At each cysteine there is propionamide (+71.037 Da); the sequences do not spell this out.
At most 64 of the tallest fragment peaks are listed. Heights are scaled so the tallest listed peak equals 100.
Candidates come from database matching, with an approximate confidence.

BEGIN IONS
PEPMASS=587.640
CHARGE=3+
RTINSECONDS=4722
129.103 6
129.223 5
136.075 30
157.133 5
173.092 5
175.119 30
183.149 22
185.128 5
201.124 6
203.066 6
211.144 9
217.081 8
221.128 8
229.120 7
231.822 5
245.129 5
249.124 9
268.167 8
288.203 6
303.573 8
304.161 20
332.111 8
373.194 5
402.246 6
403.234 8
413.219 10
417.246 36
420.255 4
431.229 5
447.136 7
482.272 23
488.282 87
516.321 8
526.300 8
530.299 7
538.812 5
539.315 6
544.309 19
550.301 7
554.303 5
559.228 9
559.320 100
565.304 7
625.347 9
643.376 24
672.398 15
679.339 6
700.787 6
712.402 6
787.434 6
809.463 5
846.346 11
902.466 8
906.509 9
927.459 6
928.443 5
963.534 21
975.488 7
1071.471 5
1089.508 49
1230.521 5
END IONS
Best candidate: LPFSVVSEDDLAALER, near certain, 99%
Molecular formula: C78H125N19O27
Calculated monoisotopic mass: 1759.8992 Da
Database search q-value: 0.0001
Organism: Bos taurus
Precursor neutral mass: 1759.898 Da
Annotation:
* 157.133 = int LA-CO
* 175.119 = y1
* 183.149 = a2
* 185.128 = int LA
* 201.124 = int DL-CO
* 211.144 = b2
* 217.081 = int SE
* 229.120 = int DL
* 245.129 = int PF
* 304.161 = y2
* 332.111 = int SED
* 417.246 = y3
* 431.229 = int PFSV
* 447.136 = int SEDD
* 488.282 = y4
* 516.321 = a5
* 526.300 = b5-H2O
* 530.299 = int PFSVV
* 544.309 = b5
* 559.320 = y5
* 643.376 = b6
* 672.398 = y6
* 712.402 = b7-H2O
* 787.434 = y7
* 902.466 = y8
* 1089.508 = b10

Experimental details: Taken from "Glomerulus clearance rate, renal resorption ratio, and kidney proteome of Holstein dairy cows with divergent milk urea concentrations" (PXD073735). The sample analysed here came from Bos taurus. Recorded for this sample: strain: German Holstein; material: kidney cortex and medulla; medium: total mixed ration, 15% crude protein. Enzyme used for proteolysis: trypsin. Which instrument? Q Exactive HF.